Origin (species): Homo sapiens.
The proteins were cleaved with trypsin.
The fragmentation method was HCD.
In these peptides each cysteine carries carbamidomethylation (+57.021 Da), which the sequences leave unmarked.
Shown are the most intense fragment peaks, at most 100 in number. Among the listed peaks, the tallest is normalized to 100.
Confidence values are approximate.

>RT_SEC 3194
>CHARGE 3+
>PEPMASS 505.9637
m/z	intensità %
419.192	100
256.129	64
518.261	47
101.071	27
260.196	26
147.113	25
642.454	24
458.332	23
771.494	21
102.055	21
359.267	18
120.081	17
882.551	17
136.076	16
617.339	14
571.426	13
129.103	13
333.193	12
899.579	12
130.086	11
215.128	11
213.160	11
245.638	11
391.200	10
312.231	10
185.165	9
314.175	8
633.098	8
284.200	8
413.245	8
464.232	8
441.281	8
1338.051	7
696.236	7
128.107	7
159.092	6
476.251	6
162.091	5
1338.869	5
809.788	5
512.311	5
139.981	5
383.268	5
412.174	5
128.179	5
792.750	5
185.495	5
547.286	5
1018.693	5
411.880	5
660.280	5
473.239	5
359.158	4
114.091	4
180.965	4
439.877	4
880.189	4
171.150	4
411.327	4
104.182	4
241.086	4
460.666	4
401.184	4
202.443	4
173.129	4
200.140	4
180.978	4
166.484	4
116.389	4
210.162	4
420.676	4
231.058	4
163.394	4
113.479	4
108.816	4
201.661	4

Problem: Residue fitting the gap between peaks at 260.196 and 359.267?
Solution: A difference of 99.071 is observed; it matches valine (V), residue mass 99.068.

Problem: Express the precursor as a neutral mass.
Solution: 1514.869 Da, obtained as 3 × (m/z − 1.00728).

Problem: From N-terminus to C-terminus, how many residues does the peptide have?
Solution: Peptide length = 13 residues.

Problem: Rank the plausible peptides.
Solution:
#1 [+42.0106]-VNYVVQEAIVVIK - 99%

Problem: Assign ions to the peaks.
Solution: 147.113 = y1, 260.196 = y2, 359.267 = y3, 458.332 = y4, 642.454 = y6, 771.494 = y7, 256.129 = b2, 419.192 = b3, 518.261 = b4, 129.103 = y1-H2O, 130.086 = y1-NH3, 441.281 = y8-H2O++, 401.184 = b3-H2O, 114.091 = a1, 391.200 = a3, 185.165 = internal IV-CO, 213.160 = internal IV, 383.268 = internal AIVV, 476.251 = internal NYVV, 101.071 = imm(Q), 102.055 = imm(E), 136.076 = imm(Y)

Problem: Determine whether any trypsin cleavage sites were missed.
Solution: Zero missed sites.

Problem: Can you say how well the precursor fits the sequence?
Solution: -1.0 ppm, based on a calculated m/z of 505.9642.

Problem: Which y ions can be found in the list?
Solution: y1, y2, y3, y4, y6 and y7.